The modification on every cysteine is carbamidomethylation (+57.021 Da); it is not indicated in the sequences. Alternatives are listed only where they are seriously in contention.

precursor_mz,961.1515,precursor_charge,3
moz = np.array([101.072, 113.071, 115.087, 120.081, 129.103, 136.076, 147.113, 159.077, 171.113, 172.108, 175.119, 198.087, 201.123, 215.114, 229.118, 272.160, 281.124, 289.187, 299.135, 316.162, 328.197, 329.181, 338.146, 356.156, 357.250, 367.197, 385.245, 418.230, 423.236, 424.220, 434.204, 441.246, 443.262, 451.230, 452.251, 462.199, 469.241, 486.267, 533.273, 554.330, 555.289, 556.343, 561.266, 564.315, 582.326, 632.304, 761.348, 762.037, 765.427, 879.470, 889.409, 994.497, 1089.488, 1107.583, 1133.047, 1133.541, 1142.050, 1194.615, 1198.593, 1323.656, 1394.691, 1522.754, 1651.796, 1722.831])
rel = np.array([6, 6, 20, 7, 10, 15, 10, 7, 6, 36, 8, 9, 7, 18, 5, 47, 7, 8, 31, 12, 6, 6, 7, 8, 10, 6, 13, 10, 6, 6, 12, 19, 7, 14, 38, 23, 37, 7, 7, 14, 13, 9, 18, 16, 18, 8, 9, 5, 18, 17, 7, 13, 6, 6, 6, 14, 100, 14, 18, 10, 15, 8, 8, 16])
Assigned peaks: 147.113 (y1), 289.187 (y3), 418.230 (y4), 555.289 (y5), 765.427 (y7), 879.470 (y8), 994.497 (y9), 1107.583 (y10), 1194.615 (y11), 1323.656 (y12), 1394.691 (y13), 1522.754 (y14), 1651.796 (y15), 1722.831 (y16), 1142.050 (y21^2), 1198.593 (y22^2), 215.114 (b2), 316.162 (b3), 486.267 (b5), 129.103 (y1-H2O), 201.123 (y2-NH3), 272.160 (y3-NH3), 1133.047 (y21-H2O^2), 1133.541 (y21-NH3^2), 198.087 (b2-NH3), 299.135 (b3-NH3), 356.156 (b4-NH3), 469.241 (b5-NH3), 582.326 (b6-NH3), 159.077 (int(TG)), 171.113 (int(GL)), 229.118 (int(ID)), 338.146 (int(HEA)), 385.245 (int(TGLI)), 451.230 (int(LHEA)), 462.199 (int(PSNY)), 561.266 (int(PSNYV)), 632.304 (int(PSNYVA)), 101.072 (immonium Q), 136.076 (immonium Y)
Suggested sequence: GR[Deamidated]TGLIPSNYVAEQAESIDNPLHEAAK (0.99)
Molecular formula: C124H197N35O44 | Matched intensity: 70% | Protein: Osteoclast-stimulating factor 1 (OSTF1, Q92882) | Observed mass: 2880.433 Da | Residues the ladder does not order: G1-R2, G4-L5, P7-V11, P21-L22

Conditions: The sample under study is from Homo sapiens. Conditions of this sample: material: saliva; clinical group: healthy; fraction: 1. The protease here was trypsin. Fragmentation by HCD.